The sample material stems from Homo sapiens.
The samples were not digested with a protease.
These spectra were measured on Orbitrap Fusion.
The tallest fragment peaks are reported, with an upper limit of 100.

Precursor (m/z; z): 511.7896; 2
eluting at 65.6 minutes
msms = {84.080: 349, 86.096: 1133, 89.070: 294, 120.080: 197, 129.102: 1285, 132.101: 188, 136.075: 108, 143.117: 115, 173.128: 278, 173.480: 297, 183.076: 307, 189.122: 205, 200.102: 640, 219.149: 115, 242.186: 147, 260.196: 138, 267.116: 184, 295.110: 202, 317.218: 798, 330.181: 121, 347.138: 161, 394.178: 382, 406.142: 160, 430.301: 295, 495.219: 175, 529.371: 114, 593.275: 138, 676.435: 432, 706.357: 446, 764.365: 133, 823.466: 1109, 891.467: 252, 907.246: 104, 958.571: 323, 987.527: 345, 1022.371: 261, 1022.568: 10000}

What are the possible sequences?
AQM[Oxidation]FVIKGL (0.99)

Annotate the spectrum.
1022.568 precursor
86.096 immonium L/I
823.466 y7
317.218 y3
200.102 b2
706.357 b6
676.435 y6
394.178 int(M[Oxidation]FV)
84.080 immonium K-NH3
183.076 b2-NH3
430.301 y4
891.467 b8
189.122 y2
120.080 immonium F
132.101 y1
347.138 b3
593.275 b5
529.371 y5

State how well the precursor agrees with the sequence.
Calc. m/z 511.7888, error +1.6 ppm.

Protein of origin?
DNA repair-scaffolding protein (SPIDR, Q14159), residues 415 to 423.

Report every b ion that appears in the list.
b2, b3, b5, b6 and b8.

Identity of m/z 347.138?
The m/z 347.138 peak is b3, meaning the first 3 residues (AQM), charge 1+.